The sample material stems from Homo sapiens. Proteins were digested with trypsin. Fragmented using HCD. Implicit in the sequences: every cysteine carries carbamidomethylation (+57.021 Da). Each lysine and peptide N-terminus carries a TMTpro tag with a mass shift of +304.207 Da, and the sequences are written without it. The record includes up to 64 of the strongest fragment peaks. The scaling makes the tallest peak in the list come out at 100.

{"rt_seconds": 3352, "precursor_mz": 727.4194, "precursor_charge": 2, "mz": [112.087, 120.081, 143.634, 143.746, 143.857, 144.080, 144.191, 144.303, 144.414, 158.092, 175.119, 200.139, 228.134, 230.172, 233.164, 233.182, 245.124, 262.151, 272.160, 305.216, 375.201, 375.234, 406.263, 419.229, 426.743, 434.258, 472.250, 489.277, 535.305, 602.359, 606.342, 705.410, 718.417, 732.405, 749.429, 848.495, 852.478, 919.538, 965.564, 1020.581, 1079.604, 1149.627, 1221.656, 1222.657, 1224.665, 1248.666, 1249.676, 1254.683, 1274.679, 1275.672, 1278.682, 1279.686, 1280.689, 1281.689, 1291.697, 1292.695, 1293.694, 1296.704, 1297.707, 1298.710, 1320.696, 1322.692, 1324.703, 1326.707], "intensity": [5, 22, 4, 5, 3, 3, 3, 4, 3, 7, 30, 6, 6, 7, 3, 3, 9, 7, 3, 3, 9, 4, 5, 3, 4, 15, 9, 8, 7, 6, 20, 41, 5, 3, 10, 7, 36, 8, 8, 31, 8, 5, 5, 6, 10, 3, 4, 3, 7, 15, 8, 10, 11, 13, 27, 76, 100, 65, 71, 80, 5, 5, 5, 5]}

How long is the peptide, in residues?
A total of 10 residues.

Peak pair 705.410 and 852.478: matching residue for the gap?
Spacing 147.068 -> phenylalanine (F), residue mass 147.068.

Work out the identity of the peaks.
{"R-NH3 immonium": 112.087, "F immonium": 120.081, "y1-NH3": 158.092, "y1": 175.119, "y2-NH3": 245.124, "y2": 262.151, "internal TAV": 272.160, "whole tag": 305.216, "internal FIN": 375.201, "y3": 375.234, "a1": 406.263, "internal TAVF": 419.229, "b1": 434.258, "y4-NH3": 472.250, "y4": 489.277, "b2": 535.305, "y5": 602.359, "b3": 606.342, "b4": 705.410, "precursor-H2O++": 718.417, "y6-NH3": 732.405, "y6": 749.429, "y7": 848.495, "b5": 852.478, "y8": 919.538, "b6": 965.564, "y9": 1020.581, "b7": 1079.604}

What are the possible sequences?
ETAVFINISR
How sure: 99%
Alternative assignments: none in contention

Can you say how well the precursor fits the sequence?
Since the calculated m/z is 727.4203, the error works out to -1.3 ppm.

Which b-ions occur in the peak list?
b1, b2, b3, b4, b5, b6 and b7.

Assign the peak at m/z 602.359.
The peak at m/z 602.359 comes from y5, that is, the last 5 residues (INISR), charge 1+.

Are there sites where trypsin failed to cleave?
No missed sites.